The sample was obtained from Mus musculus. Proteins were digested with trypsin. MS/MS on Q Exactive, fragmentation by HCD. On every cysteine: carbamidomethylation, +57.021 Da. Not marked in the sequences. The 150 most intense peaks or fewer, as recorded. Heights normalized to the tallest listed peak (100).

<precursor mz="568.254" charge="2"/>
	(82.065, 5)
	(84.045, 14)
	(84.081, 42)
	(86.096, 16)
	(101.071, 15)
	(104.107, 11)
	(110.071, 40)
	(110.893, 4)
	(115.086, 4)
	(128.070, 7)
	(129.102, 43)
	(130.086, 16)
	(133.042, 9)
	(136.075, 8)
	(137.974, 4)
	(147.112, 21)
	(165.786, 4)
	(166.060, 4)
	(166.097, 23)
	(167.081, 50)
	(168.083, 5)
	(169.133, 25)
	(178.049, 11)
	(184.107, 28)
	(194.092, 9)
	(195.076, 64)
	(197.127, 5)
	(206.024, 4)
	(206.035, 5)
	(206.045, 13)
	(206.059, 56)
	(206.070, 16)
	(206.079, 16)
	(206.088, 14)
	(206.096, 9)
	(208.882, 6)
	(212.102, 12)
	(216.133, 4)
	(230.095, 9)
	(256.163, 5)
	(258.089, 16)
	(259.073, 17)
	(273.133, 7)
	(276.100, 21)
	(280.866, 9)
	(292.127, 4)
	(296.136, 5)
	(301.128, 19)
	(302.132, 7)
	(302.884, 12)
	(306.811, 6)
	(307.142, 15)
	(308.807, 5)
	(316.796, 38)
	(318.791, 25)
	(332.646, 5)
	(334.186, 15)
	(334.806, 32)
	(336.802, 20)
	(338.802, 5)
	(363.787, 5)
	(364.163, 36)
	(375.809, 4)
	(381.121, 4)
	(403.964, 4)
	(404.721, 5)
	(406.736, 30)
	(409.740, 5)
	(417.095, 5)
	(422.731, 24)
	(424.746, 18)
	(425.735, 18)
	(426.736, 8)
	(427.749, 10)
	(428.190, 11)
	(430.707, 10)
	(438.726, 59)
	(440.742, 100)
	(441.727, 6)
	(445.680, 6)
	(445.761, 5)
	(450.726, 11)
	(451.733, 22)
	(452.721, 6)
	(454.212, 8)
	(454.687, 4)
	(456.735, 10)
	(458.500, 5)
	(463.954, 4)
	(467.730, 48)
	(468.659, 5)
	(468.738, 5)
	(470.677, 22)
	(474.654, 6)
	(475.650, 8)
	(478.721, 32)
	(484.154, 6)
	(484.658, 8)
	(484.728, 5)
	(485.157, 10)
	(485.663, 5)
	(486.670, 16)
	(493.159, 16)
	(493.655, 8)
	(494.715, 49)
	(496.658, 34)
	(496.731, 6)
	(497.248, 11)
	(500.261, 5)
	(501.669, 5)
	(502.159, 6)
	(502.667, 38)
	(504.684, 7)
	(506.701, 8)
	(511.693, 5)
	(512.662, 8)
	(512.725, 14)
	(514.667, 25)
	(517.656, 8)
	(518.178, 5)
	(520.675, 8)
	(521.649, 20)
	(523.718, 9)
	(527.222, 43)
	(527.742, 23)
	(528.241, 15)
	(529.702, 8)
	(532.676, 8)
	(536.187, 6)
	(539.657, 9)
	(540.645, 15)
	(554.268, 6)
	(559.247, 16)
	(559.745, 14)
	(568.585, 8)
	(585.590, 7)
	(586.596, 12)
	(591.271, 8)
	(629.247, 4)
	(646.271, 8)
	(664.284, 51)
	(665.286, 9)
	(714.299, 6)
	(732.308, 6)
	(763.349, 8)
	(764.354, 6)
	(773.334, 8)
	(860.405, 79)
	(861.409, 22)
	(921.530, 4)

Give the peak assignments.
mz,ion
860.405,y7
664.284,y5
129.102,y1-H2O
527.222,y4
84.081,immonium K-NH3
110.071,immonium H
364.163,y3
861.409,y7 iso1
147.112,y1
276.100,b2
259.073,b2-NH3
559.247,precursor-H2O^2
258.089,b2-H2O
130.086,y1-NH3
334.186,internal PVH
101.071,a1
307.142,y2
84.045,immonium Q-NH3
559.745,precursor-H2O^2 iso1
212.102,b2-CH4SO
497.248,internal PVHY
430.707,y7^2
665.286,y5 iso1
133.042,immonium C(cam)
454.212,b4-H2O
763.349,y6
136.075,immonium Y
591.271,b5-H2O
764.354,y6 iso1
554.268,internal PVHYG
714.299,internal PVHYGC
296.136,b5-H2O^2
518.178,internal HYGC
332.646,y5^2
381.121,internal YGC

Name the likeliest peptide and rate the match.
QM(+15.99)PVHYGCK
P(correct): 99%

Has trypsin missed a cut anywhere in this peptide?
There are none.